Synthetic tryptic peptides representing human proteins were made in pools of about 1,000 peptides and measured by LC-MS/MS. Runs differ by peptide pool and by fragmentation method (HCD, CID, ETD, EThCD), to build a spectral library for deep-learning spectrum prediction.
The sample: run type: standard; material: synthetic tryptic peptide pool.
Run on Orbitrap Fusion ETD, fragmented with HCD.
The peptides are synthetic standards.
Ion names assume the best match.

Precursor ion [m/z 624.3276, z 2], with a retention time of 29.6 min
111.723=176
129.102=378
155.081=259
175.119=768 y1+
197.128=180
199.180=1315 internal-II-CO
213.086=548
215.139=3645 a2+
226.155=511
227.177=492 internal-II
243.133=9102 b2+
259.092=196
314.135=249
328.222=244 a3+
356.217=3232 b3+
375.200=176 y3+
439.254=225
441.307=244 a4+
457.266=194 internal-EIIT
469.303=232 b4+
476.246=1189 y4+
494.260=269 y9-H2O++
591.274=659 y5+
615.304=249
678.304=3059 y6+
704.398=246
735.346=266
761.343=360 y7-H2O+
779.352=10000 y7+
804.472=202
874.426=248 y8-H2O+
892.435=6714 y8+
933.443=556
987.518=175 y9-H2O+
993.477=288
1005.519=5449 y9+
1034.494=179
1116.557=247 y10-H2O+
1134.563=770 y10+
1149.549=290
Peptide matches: {"IEIITSDTAER": "almost certain"}
Chemical formula: C52H90N14O21
Monoisotopic mass: 1246.6405 Da
Mass error: +0.1 ppm
Matched intensity: 91%
Bond coverage: 9 of 10
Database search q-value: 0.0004
Order taken from the database: A9-E10